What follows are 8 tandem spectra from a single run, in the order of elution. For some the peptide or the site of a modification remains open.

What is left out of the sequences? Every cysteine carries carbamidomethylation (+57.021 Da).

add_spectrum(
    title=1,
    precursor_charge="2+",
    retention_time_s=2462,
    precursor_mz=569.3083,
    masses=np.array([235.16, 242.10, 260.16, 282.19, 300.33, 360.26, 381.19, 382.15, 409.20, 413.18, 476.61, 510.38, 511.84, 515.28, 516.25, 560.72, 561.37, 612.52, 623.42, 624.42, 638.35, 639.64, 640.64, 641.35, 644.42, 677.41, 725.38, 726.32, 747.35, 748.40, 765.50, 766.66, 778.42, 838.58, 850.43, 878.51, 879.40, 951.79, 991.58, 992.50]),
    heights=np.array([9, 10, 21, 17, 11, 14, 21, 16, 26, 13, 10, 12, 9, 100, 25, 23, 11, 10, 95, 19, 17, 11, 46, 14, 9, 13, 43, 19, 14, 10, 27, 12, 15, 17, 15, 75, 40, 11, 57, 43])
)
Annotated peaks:
260.16: y2
515.28: b4
516.25: b4 iso1
623.42: y5
624.42: y5 iso1
747.35: b6-H2O
765.50: b6
766.66: b6 iso1
850.43: a7
878.51: b7
879.40: b7 iso1
991.58: b8
992.50: b8 iso1
ID: RGWDYSILK (confidence 75%)
Measured neutral mass: 1136.602 Da

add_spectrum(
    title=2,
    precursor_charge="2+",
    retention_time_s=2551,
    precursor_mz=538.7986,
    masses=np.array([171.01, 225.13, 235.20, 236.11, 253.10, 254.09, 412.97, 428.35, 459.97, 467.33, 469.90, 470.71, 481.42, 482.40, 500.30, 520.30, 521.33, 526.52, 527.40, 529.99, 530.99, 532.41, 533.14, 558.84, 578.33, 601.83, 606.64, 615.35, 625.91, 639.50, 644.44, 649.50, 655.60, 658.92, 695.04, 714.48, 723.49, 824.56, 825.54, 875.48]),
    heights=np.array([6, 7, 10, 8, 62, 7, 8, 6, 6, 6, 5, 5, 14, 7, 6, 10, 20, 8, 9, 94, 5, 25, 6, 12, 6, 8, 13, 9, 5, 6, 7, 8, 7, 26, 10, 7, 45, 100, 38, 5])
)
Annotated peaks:
225.13: a2
235.20: b2-H2O
253.10: b2
412.97: y7++
428.35: y4
481.42: y8++
529.99: prec-H2O++
649.50: b5
824.56: y7
825.54: y7 iso1
ID: DHPLWPALK (confidence 35%)
Measured neutral mass: 1075.583 Da

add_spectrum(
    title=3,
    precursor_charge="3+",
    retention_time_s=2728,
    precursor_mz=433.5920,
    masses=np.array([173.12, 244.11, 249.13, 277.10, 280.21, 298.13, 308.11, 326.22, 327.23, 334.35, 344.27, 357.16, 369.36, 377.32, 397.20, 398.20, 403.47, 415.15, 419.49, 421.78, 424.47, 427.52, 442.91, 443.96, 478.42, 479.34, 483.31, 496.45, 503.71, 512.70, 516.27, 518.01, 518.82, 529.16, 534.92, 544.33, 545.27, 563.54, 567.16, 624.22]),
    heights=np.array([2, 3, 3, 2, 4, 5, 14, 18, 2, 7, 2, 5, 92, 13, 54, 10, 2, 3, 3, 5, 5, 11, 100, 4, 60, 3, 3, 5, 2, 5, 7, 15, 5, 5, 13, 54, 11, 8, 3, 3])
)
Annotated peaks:
326.22: b3-H2O
344.27: b3
369.36: y6++
397.20: b4-H2O
398.20: b4-H2O iso1
415.15: b4
442.91: y7++
478.42: y8++
534.92: y9++
ID: ETIAFPLVRPR (confidence 90%)
Monoisotopic mass: 1297.7507 Da
Taxon: Cutibacterium granulosum
Measured neutral mass: 1297.754 Da

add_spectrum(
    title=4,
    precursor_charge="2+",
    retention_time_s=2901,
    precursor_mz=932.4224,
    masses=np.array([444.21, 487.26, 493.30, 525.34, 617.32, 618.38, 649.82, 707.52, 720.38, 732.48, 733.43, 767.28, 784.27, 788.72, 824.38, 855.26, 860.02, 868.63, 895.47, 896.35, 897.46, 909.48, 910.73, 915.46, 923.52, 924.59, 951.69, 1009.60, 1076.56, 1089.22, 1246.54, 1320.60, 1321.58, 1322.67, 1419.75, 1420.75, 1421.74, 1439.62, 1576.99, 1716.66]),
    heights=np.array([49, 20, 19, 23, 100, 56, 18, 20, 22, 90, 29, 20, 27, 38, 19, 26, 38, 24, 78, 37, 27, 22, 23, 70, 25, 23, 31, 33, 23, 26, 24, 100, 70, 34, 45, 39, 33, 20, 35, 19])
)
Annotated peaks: nothing assigned
ID: unassigned
Measured neutral mass: 1862.830 Da

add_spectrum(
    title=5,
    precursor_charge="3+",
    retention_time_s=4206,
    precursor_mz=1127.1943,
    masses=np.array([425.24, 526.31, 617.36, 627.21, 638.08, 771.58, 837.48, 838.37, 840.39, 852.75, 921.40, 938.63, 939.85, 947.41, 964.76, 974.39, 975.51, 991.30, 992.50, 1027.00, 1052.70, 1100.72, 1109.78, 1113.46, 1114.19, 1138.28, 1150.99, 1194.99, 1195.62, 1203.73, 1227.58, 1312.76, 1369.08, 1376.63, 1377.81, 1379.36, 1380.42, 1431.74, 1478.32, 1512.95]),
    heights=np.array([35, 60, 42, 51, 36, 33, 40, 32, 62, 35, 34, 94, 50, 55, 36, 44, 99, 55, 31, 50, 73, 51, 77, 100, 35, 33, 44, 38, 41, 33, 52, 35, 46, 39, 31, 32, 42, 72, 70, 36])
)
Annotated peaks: nothing assigned
ID: not identified
Measured neutral mass: 3378.561 Da

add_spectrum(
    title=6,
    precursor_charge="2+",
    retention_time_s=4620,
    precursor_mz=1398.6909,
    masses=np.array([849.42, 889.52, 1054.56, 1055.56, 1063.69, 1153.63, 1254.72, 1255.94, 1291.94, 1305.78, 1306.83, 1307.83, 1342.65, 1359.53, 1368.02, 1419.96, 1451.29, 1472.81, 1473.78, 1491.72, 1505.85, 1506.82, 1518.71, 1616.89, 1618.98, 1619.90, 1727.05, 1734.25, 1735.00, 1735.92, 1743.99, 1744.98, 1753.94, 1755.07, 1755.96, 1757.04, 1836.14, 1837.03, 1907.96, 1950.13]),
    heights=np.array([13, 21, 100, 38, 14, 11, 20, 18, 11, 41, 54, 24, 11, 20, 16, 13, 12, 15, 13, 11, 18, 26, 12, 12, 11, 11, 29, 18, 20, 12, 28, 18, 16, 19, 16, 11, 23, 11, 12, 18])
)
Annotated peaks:
889.52: y7
1616.89: y14
1753.94: y15
1755.07: y15 iso1
1907.96: b18
ID: TAWGWGLATVHVDGEVLDTWFPNPK (confidence 60%)
Measured neutral mass: 2795.367 Da

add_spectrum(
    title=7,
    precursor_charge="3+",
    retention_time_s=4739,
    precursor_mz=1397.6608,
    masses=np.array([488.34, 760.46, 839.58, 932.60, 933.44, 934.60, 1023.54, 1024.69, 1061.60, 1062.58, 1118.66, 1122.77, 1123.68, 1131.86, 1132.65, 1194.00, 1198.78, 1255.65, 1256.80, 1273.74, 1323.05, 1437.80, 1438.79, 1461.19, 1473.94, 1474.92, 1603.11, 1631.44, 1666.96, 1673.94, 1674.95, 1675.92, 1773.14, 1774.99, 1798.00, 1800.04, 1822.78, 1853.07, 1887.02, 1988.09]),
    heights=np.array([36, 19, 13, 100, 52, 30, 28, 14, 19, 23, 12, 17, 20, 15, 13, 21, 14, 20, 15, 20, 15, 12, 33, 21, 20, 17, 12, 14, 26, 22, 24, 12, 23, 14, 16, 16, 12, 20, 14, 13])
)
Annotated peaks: nothing assigned
ID: not identified
Measured neutral mass: 4189.961 Da

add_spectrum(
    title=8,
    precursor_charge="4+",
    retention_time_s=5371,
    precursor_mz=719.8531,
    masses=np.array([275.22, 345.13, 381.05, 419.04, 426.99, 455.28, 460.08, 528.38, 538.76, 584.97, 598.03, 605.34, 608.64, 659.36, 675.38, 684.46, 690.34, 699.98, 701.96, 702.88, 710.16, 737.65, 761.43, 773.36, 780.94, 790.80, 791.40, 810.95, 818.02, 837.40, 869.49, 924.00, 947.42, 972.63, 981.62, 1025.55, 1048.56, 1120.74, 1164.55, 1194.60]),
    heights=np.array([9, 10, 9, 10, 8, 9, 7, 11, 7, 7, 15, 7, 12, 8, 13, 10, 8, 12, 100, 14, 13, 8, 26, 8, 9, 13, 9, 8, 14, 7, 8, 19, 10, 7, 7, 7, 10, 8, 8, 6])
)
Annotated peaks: nothing assigned
ID: unknown
Measured neutral mass: 2875.383 Da

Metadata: The sample originates from Cutibacterium granulosum DSM 20700. Enzymatic digestion was performed using trypsin. Instrument: Orbitrap Fusion Lumos (fragmentation by CID). Fragment m/z values are accurate only to about 0.5.